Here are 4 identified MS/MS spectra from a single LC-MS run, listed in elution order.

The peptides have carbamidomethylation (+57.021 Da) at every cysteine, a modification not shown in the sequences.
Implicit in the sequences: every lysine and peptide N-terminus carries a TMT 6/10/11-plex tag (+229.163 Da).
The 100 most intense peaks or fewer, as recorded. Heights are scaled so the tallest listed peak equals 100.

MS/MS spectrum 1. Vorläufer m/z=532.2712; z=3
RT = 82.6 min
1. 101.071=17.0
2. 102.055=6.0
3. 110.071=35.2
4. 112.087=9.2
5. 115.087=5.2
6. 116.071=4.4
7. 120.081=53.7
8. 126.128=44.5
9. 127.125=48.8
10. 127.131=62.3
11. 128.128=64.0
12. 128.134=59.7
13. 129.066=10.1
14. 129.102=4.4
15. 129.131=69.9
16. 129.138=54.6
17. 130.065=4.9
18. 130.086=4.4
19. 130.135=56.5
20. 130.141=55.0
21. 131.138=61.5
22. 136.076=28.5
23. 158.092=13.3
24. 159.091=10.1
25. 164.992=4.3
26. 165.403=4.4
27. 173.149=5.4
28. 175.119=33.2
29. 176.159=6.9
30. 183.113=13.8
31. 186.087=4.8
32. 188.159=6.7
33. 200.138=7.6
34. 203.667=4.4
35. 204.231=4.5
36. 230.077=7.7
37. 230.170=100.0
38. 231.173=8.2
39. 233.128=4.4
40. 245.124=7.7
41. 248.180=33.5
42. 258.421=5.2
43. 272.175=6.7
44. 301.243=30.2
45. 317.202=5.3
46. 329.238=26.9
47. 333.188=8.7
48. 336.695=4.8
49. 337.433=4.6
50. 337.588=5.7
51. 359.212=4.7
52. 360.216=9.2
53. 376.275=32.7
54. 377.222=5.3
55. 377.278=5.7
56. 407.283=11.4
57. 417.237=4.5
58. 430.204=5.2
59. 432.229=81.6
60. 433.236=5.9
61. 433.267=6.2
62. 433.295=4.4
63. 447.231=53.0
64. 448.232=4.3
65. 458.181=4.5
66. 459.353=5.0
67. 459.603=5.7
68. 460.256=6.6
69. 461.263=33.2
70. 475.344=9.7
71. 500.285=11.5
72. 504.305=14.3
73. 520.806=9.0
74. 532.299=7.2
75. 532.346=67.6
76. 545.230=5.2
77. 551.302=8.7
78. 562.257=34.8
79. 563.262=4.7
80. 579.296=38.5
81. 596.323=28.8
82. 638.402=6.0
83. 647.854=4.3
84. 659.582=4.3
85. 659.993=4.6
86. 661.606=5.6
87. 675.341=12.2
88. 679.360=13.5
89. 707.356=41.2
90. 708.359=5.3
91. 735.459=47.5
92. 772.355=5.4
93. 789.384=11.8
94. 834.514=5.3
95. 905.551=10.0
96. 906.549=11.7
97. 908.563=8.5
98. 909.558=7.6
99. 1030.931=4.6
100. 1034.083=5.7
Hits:
- SDFQVNLN[+0.9840]NASR (99%)
Explained intensity: 62% | Precursor neutral mass: 1593.792 Da
Identified fragments: 175.119 [y1 +R] | 333.188 [y3 +AS] | 447.231 [y4 +N] | 562.257 [y5 +N[+0.9840]] | 675.341 [y6 +L] | 789.384 [y7 +N] | 317.202 [b1 +S] | 432.229 [b2 +D] | 579.296 [b3 +F] | 707.356 [b4 +Q] | 158.092 [y1-NH3] | 245.124 [y2-NH3] | 430.204 [y4-NH3] | 545.230 [y5-NH3] | 772.355 [y7-NH3] | 551.302 [a3] | 679.360 [a4] | 101.071 [imm(Q)] | 112.087 [imm(R-NH3)] | 120.081 [imm(F)] | 230.170 [tag ion] | 126.128 [reporter] | 127.125 [reporter] | 127.131 [reporter] | 128.128 [reporter] | 128.134 [reporter] | 129.131 [reporter] | 129.138 [reporter] | 130.135 [reporter] | 130.141 [reporter] | 131.138 [reporter] | 231.173 [tag ion iso1] | 433.236 [b2 iso1] | 448.232 [y4 iso1] | 563.262 [y5 iso1] | 708.359 [b4 iso1]

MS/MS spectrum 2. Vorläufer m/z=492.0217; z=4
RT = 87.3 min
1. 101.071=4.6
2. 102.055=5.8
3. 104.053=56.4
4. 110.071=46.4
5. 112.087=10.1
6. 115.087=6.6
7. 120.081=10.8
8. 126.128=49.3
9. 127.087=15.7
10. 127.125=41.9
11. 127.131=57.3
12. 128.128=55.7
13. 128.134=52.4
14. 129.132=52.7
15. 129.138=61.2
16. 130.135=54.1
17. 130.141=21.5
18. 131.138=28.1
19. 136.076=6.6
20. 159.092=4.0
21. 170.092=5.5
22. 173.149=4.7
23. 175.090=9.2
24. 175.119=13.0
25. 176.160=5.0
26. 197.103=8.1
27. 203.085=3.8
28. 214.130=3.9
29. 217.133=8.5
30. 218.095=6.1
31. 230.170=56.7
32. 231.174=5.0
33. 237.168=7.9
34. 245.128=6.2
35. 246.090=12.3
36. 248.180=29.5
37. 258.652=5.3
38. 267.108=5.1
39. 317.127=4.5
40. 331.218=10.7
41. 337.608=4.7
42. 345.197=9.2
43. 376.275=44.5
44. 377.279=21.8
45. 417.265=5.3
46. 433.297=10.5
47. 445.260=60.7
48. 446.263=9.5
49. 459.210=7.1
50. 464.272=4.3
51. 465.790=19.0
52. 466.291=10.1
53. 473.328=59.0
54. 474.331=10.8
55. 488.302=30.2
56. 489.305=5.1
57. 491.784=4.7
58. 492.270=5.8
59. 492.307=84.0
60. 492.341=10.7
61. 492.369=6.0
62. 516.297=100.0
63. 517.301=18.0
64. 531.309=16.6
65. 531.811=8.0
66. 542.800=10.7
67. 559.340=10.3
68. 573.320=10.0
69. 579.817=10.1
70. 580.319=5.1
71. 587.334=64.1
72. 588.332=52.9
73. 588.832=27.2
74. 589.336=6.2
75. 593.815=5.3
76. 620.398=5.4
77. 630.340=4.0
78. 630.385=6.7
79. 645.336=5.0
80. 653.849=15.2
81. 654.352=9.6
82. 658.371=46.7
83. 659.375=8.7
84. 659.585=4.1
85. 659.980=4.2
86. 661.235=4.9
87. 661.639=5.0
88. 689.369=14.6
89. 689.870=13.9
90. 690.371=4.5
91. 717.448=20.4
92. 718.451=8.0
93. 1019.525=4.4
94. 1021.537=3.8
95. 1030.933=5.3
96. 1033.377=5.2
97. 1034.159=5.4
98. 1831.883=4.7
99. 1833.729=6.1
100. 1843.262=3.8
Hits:
- TNAAAMNMGRPFPK with an M+1 precursor (99%)
Explained intensity: 74% | Precursor neutral mass: 1964.058 Da (M+1 peak)
Identified fragments: 376.275 [y1 +K] | 473.328 [y2 +P] | 237.168 [y2^2] | 620.398 [y3 +F] | 717.448 [y4 +P] | 465.790 [y6^2 +GR] | 531.309 [y7^2 +M] | 653.849 [y9^2 +MN] | 689.369 [y10^2 +A] | 331.218 [b1 +T] | 445.260 [b2 +N] | 516.297 [b3 +A] | 587.334 [b4 +A] | 658.371 [b5 +A] | 579.817 [y8-NH3^2] | 645.336 [y9-NH3^2] | 417.265 [a2] | 488.302 [a3] | 559.340 [a4] | 175.090 [int. AM-CO] | 203.085 [int. AM] | 214.130 [int. GR] | 217.133 [int. PF-CO] | 218.095 [int. MN-CO] | 245.128 [int. PF] | 246.090 [int. MN] | 317.127 [int. AMN] | 459.210 [int. NMGR] | 104.053 [imm(M)] | 112.087 [imm(R-NH3)] | 120.081 [imm(F)] | 230.170 [tag ion] | 126.128 [reporter] | 127.125 [reporter] | 127.131 [reporter] | 128.128 [reporter] | 128.134 [reporter] | 129.132 [reporter] | 129.138 [reporter] | 130.135 [reporter] | 130.141 [reporter] | 131.138 [reporter] | 231.174 [tag ion iso1] | 377.279 [y1 iso1] | 446.263 [b2 iso1] | 466.291 [y6^2 iso1] | 474.331 [y2 iso1] | 489.305 [a3 iso1] | 517.301 [b3 iso1] | 531.811 [y7^2 iso1] | 580.319 [y8-NH3^2 iso1] | 654.352 [y9^2 iso1] | 659.375 [b5 iso1] | 689.870 [y10^2 iso1] | 690.371 [y10^2 iso2] | 718.451 [y4 iso1]

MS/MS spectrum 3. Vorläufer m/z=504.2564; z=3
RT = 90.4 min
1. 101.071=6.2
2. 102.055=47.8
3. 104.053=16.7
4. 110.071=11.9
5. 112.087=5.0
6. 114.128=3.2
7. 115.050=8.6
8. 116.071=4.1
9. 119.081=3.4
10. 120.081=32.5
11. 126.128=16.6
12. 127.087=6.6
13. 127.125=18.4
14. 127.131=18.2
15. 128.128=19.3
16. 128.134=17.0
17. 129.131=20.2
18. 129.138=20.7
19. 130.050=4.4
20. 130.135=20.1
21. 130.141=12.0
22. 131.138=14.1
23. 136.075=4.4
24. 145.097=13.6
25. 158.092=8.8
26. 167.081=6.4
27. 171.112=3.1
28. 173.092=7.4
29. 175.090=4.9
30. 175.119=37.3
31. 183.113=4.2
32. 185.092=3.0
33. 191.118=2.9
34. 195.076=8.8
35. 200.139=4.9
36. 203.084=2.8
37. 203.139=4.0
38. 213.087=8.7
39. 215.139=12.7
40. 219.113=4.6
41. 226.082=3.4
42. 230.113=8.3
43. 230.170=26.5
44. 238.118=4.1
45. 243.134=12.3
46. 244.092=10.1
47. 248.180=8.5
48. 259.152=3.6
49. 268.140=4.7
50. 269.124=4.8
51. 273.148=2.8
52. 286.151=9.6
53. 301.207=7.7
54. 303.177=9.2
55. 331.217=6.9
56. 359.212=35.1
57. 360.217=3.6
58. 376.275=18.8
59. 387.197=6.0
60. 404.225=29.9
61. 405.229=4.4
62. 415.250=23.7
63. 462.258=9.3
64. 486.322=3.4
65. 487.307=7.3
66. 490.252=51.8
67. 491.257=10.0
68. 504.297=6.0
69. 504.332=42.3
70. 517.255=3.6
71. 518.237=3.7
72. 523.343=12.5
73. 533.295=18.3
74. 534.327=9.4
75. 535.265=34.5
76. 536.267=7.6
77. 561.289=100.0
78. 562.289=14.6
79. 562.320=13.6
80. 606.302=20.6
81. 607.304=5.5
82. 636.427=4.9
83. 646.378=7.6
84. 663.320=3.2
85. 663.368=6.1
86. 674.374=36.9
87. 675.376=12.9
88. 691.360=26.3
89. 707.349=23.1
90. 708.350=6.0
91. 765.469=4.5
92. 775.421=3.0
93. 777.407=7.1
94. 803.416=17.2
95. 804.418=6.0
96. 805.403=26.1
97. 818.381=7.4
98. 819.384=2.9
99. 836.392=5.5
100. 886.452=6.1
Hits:
- EMALETAMTQR with an M+1 precursor (99%)
Explained intensity: 70% | Precursor neutral mass: 1509.747 Da (M+1 peak)
Identified fragments: 175.119 [y1 +R] | 303.177 [y2 +Q] | 404.225 [y3 +T] | 535.265 [y4 +M] | 606.302 [y5 +A] | 707.349 [y6 +T] | 836.392 [y7 +E] | 359.212 [b1 +E] | 490.252 [b2 +M] | 561.289 [b3 +A] | 674.374 [b4 +L] | 803.416 [b5 +E] | 158.092 [y1-NH3] | 286.151 [y2-NH3] | 387.197 [y3-NH3] | 517.255 [y4-H2O] | 518.237 [y4-NH3] | 818.381 [y7-H2O] | 886.452 [b6-H2O] | 331.217 [a1] | 462.258 [a2] | 533.295 [a3] | 646.378 [a4] | 775.421 [a5] | 145.097 [int. TA-CO] | 173.092 [int. TA] | 175.090 [int. MA-CO] | 203.084 [int. MA] | 215.139 [int. LE-CO] | 230.113 [int. TQ] | 243.134 [int. LE] | 101.071 [imm(Q)] | 102.055 [imm(E)] | 104.053 [imm(M)] | 112.087 [imm(R-NH3)] | 230.170 [tag ion] | 126.128 [reporter] | 127.125 [reporter] | 127.131 [reporter] | 128.128 [reporter] | 128.134 [reporter] | 129.131 [reporter] | 129.138 [reporter] | 130.135 [reporter] | 130.141 [reporter] | 131.138 [reporter] | 360.217 [b1 iso1] | 405.229 [y3 iso1] | 491.257 [b2 iso1] | 536.267 [y4 iso1] | 562.289 [b3 iso1] | 607.304 [y5 iso1] | 675.376 [b4 iso1] | 708.350 [y6 iso1] | 804.418 [b5 iso1] | 819.384 [y7-H2O iso1]

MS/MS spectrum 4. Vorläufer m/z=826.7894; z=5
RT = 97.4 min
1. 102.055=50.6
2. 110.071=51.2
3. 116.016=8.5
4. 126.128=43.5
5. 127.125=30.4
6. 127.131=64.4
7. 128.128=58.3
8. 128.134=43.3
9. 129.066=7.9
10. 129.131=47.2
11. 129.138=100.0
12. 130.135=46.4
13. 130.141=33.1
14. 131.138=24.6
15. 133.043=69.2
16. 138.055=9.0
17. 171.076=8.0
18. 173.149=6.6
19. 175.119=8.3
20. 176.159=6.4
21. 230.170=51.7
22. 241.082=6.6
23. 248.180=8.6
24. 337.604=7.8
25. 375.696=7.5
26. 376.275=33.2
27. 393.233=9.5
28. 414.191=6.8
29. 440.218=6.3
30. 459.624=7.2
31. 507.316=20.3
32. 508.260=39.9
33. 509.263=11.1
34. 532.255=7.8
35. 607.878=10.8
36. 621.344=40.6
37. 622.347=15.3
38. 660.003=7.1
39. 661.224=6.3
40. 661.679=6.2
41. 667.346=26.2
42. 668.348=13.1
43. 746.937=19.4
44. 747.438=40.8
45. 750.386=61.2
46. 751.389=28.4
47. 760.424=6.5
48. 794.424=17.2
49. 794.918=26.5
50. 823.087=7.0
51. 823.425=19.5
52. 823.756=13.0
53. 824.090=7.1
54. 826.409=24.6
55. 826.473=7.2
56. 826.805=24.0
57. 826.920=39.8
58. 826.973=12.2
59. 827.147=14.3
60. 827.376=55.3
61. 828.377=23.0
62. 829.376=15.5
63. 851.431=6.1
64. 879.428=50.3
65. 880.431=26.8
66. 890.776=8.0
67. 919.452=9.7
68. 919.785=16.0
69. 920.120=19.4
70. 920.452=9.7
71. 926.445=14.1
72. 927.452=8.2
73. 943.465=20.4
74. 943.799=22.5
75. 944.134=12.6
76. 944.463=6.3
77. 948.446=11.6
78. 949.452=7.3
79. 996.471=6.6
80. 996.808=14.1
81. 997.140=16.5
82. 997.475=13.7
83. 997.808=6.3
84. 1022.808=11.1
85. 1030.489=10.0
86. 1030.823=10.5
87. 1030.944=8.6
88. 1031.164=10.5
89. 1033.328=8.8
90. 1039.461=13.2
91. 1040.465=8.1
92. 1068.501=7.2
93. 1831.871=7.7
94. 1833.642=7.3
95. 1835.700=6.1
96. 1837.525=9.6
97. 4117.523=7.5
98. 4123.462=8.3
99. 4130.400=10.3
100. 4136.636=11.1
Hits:
- YDLEECTCASSDGKDDKELCHVCCMK with an M+3 precursor (99%)
Explained intensity: 66% | Precursor neutral mass: 4128.911 Da (M+3 peak)
Identified fragments: 376.275 [y1 +K] | 507.316 [y2 +M] | 667.346 [y3 +C] | 414.191 [y4^2 +C] | 926.445 [y5 +V] | 532.255 [y6^2 +H] | 823.087 [y14^3] | 919.452 [y17^3 +SSD] | 996.471 [y19^3 +CA] | 393.233 [b1 +Y] | 508.260 [b2 +D] | 621.344 [b3 +L] | 750.386 [b4 +E] | 879.428 [b5 +E] | 1039.461 [b6 +C] | 851.431 [a5] | 760.424 [int. KELC] | 102.055 [imm(E)] | 110.071 [imm(H)] | 133.043 [imm(C(cam))] | 230.170 [tag ion] | 126.128 [reporter] | 127.125 [reporter] | 127.131 [reporter] | 128.128 [reporter] | 128.134 [reporter] | 129.131 [reporter] | 129.138 [reporter] | 130.135 [reporter] | 130.141 [reporter] | 131.138 [reporter] | 509.263 [b2 iso1] | 622.347 [b3 iso1] | 668.348 [y3 iso1] | 751.389 [b4 iso1] | 823.425 [y14^3 iso1] | 823.756 [y14^3 iso2] | 824.090 [y14^3 iso3] | 880.431 [b5 iso1] | 919.785 [y17^3 iso1] | 920.120 [y17^3 iso2] | 920.452 [y17^3 iso3] | 927.452 [y5 iso1] | 996.808 [y19^3 iso1] | 997.140 [y19^3 iso2] | 997.475 [y19^3 iso3] | 1040.465 [b6 iso1]

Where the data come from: Sample origin: Mus musculus. Primary mouse lung fibroblasts were adapted for two weeks to different temperatures and medium osmolarities to study proteome and phosphoproteome adaptation to changes in water potential. Ten samples (five conditions in duplicate) were TMT-labelled, pooled and fractionated. Sample conditions: material: primary lung fibroblasts; tmt channels: control, hypoosmotic, hyperosmotic, low temperature, high temperature (duplicates) mixed in one run. Protein digestion was performed with trypsin. Acquisition: HCD on Q Exactive.